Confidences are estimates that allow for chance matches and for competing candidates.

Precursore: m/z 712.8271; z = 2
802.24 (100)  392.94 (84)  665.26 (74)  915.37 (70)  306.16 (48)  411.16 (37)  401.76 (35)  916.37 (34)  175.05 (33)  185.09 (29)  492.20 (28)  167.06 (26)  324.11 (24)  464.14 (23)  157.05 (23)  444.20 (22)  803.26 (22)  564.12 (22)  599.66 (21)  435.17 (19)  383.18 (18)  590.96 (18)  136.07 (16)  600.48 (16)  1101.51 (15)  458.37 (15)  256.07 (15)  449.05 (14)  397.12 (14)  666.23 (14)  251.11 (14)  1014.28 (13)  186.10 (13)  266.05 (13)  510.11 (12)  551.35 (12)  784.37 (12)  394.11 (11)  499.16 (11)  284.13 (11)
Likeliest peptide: [-17.0265]-QDPSVLHTEEMR
How sure: 0.99
Modifications: ammonia loss on the N-terminus
Molecular formula: C59H93N17O22S
Error: -0.4 ppm
Cleavages seen: 9 of 11
Protein match: Hsc70-interacting protein (St13, P50503)
Protein positions: 18-29
Fragment matches:
ion	m/z
y6	802.24
y5	665.26
y7	915.37
y2	306.16
b4	411.16
y6 2+	401.76
y7 isotope	916.37
y1	175.05
b5-H2O	492.20
b3	324.11
y1-H2O	157.05
y6 isotope	803.26
y4	564.12
y3	435.17
a4	383.18
y10-H2O 2+	590.96
y9	1101.51
y7 2+	458.37
y5 isotope	666.23
b5	510.11
y9 2+ or b10-H2O 2+	551.35
y6-H2O	784.37

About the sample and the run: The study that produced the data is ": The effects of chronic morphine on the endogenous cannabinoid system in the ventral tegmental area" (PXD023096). The material is from Rattus norvegicus. Conditions of this sample: strain: Sprague Dawley; material: ventral tegmental area tissue; extract: RIPA lysate, SDS-PAGE in-gel trypsin digest. The experiment used Orbitrap Fusion Lumos as its mass spectrometer. Fragment tolerance: 0.5 m/z.